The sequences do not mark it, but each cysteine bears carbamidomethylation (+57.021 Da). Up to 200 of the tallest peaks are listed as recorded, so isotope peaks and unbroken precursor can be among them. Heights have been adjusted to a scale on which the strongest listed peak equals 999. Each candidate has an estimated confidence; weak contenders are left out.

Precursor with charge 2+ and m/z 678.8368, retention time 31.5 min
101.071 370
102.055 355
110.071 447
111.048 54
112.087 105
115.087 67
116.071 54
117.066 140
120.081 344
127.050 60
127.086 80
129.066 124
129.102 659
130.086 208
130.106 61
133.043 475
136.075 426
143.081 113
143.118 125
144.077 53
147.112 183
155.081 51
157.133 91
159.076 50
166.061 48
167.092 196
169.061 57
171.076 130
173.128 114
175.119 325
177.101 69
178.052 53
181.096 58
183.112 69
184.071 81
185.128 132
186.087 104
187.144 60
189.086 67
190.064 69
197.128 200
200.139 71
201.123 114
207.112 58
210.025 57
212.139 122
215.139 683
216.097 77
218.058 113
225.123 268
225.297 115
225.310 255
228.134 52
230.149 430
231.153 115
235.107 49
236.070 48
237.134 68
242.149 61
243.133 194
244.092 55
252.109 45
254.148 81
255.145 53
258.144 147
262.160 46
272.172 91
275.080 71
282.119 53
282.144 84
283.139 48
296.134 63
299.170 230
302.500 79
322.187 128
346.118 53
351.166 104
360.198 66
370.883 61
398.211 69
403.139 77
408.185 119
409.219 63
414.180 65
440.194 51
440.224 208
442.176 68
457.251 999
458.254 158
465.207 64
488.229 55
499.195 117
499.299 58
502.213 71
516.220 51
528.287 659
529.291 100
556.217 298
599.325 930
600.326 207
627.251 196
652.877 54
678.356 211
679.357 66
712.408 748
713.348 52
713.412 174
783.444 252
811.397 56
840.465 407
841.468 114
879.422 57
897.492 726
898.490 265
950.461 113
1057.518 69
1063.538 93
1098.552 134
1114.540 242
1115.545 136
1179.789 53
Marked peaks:
- 175.12: y1 +R
- 360.20: y4 +GGA
- 457.25: y5 +P
- 528.29: y6 +A
- 599.33: y7 +A
- 712.41: y8 +L
- 783.44: y9 +A
- 840.47: y10 +G
- 897.49: y11 +G
- 1057.52: y12 +C
- 1114.54: y13 +G
- 243.13: b2 +EL
- 440.22: y5-NH3
- 225.12: b2-H2O
- 282.14: b3-H2O
- 442.18: b4-H2O
- 499.20: b5-H2O
- 556.22: b6-H2O
- 627.25: b7-H2O
- 102.06: a1
- 215.14: a2
- 101.07: int. GA-CO
- 115.09: int. AA-CO
- 127.09: int. PG-CO
- 129.07: int. GA
- 143.08: int. AA
- 155.08: int. PG
- 157.13: int. AL-CO
- 185.13: int. AL
- 186.09: int. GGA
- 190.06: int. GC-CO
- 218.06: int. GC
- 242.15: int. GAL
- 275.08: int. GCG
- 283.14: int. APGG
- 299.17: int. GGAL
- 346.12: int. CGGA
- 112.09: imm. R-NH3
- 133.04: imm. C(cam)
- 458.25: y5 13C
- 529.29: y6 13C
- 600.33: y7 13C
- 713.41: y8 13C
- 841.47: y10 13C
- 898.49: y11 13C
- 1115.55: y13 13C
Peptide call: ELGCGGALAAPGGAR
Reliability: very high, 99%
Close rivals: none found
Mods: only the fixed ones | Calculated monoisotopic mass: 1355.6616 Da | Precursor mass error: -1.9 ppm | Explained intensity: 58% | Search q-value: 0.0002 | Protein match: Soluble scavenger receptor cysteine-rich domain-containing protein SSC5D (SSC5D, A1L4H1) | Residues: 238-252 | Protein's organism: Homo sapiens

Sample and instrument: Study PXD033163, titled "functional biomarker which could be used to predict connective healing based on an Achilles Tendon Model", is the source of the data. The sample comes from Homo sapiens. Sample details: material: Achilles tendon biopsy; clinical group: acute Achilles tendon rupture; method: C18 nanoLC, Q Exactive HF, data-dependent HCD. Proteins were subjected to digestion with trypsin. The data were collected using HCD fragmentation.